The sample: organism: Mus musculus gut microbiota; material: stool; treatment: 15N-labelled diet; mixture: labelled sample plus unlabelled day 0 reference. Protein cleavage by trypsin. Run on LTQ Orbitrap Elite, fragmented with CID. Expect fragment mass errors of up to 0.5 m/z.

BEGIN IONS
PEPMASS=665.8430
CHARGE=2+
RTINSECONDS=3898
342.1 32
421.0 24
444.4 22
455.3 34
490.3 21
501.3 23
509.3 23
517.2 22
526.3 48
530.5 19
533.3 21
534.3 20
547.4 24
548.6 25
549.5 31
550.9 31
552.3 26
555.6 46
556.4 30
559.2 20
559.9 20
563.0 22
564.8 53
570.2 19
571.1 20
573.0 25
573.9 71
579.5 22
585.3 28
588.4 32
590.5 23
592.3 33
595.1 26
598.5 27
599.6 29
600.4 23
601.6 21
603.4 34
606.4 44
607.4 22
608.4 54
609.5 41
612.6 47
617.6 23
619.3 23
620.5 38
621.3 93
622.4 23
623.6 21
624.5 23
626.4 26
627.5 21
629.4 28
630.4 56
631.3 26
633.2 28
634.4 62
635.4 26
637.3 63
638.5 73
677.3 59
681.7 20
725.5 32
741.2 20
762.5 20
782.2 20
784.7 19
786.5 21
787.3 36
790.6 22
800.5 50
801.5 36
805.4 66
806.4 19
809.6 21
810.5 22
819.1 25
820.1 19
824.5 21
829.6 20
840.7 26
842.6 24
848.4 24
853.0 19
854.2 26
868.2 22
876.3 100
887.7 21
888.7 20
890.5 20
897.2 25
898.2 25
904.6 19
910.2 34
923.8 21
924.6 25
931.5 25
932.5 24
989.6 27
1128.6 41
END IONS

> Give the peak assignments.
y6 = 606.4; y7 = 677.3; y8 = 805.4; y9 = 876.3; y10 = 989.6; b3 = 342.1; b4 = 455.3; b5 = 526.3; b7 = 725.5; b11 = 1128.6; b5-NH3 = 509.3; y6 iso1 = 607.4; y8 iso1 = 806.4

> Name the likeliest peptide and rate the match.
NNILAQAGQSMLA
Probability correct: 99%